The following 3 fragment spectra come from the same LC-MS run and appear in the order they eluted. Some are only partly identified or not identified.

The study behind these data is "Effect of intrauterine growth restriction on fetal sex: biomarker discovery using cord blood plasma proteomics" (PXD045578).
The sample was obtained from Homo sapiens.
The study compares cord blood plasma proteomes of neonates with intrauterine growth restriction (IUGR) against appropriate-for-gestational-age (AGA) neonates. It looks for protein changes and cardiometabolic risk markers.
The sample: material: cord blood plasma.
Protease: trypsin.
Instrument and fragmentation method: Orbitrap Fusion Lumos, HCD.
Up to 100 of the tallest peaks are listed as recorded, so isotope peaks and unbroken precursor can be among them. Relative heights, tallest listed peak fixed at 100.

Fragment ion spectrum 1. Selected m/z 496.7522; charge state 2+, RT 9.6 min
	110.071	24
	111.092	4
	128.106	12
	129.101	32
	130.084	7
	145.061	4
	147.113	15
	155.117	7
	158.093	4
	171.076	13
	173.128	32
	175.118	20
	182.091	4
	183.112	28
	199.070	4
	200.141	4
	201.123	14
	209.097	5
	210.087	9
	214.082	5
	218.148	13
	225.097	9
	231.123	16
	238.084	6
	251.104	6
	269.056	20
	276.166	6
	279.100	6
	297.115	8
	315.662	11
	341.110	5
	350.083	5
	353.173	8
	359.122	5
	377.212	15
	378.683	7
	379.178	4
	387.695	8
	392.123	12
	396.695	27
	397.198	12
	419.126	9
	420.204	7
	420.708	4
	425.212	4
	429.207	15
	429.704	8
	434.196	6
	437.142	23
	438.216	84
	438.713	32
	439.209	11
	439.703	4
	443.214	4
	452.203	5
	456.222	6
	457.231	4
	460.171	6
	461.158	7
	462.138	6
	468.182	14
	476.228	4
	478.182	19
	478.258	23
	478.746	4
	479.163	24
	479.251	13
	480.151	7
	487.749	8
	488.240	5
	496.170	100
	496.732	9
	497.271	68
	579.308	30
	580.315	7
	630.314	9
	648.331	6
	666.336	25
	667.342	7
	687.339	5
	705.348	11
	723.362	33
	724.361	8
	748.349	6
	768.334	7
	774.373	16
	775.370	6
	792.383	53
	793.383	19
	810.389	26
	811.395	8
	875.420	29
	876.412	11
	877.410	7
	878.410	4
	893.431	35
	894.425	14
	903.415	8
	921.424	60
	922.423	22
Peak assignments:
175.118 y1
276.166 y2
377.212 y3
478.258 y4
579.308 y5
666.336 y6
723.362 y7
792.383 y8
396.695 y8(2+)
893.431 y9
201.123 b2
158.093 y1-NH3
648.331 y6-H2O
705.348 y7-H2O
774.373 y8-H2O
875.420 y9-H2O
876.412 y9-NH3
438.216 y9-H2O(2+)
183.112 b2-H2O
173.128 a2
487.749 p-H2O(2+)
488.240 p-NH3(2+)
145.061 int GS
171.076 int TS(-18.01)
214.082 int S(-18.01)GS
397.198 y8(2+) M+1
580.315 y5 M+1
667.342 y6 M+1
724.361 y7 M+1
775.370 y8-H2O M+1
793.383 y8 M+1
877.410 y9-NH3 M+1
878.410 y9-NH3 M+2
ID: VTS(-18.01)GSTTTTR (0.65); else VTSGS(-18.01)TTTTR (0.20)

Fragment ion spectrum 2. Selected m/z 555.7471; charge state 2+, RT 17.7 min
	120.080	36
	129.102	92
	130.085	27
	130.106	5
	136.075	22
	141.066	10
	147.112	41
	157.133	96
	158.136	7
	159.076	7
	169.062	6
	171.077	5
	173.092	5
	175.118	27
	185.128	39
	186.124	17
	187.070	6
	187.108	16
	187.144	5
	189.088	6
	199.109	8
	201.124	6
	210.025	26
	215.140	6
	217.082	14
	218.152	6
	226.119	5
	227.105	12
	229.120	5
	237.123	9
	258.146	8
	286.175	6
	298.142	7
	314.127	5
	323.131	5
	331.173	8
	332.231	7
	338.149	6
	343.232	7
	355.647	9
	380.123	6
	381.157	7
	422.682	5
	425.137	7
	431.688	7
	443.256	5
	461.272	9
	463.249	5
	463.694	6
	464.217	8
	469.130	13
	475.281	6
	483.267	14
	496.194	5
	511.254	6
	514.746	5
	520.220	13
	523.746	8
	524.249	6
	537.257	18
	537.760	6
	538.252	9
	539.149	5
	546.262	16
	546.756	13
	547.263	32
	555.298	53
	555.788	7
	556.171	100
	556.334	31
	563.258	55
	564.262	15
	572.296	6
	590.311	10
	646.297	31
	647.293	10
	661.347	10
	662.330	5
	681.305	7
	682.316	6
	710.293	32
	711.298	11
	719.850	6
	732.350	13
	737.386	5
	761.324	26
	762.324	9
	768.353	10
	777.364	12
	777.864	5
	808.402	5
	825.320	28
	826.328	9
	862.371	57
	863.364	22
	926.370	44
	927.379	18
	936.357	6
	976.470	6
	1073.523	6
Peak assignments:
175.118 y1
338.149 y2
563.258 y4
710.293 y5
355.647 y5(2+)
825.320 y6
926.370 y7
185.128 b2
286.175 b3
646.297 y5-CH4SO
761.324 y6-CH4SO
862.371 y7-CH4SO
157.133 a2
523.746 p-CH4SO(2+)
158.136 a2 M+1
524.249 p-CH4SO(2+) M+1
564.262 y4 M+1
711.298 y5 M+1
762.324 y6-CH4SO M+1
826.328 y6 M+1
927.379 y7 M+1
ID: ALTDM(+15.99)PQM(+31.99)R (0.90)

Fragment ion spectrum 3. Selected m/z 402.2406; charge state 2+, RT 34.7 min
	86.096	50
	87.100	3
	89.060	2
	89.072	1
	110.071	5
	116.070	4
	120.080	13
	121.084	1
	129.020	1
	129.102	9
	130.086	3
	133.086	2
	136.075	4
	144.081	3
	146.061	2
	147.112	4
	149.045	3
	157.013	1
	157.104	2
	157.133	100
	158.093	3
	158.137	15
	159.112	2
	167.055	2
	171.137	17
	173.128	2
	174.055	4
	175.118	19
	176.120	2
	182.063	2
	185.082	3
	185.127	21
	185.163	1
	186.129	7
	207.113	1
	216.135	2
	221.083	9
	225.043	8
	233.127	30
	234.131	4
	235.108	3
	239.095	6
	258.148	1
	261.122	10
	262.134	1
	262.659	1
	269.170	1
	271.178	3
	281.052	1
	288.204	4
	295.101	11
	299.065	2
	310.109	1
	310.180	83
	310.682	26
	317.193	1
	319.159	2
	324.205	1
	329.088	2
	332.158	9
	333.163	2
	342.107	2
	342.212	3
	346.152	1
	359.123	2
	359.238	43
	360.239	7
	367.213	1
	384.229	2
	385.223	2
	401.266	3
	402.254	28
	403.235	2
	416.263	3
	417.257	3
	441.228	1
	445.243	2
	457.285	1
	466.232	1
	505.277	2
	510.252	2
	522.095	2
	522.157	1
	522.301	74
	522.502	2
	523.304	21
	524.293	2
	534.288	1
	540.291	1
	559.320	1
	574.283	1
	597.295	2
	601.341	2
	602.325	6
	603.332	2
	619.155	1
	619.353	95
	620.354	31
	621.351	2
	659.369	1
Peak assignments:
175.118 y1
288.204 y2
359.238 y3
522.301 y4
619.353 y5
310.180 y5(2+)
185.127 b2
445.243 b4
158.093 y1-NH3
271.178 y2-NH3
342.212 y3-NH3
505.277 y4-NH3
602.325 y5-NH3
157.133 a2
207.113 int YA-CO
233.127 int PY-CO
235.108 int YA
261.122 int PY
332.158 int PYA
86.096 imm(L/I)
136.075 imm(Y)
87.100 imm(L/I) M+1
158.137 a2 M+1
176.120 y1 M+1
186.129 b2 M+1
234.131 int PY-CO M+1
310.682 y5(2+) M+1
333.163 int PYA M+1
360.239 y3 M+1
523.304 y4 M+1
603.332 y5-NH3 M+1
620.354 y5 M+1
ID: AIPYALR (0.98)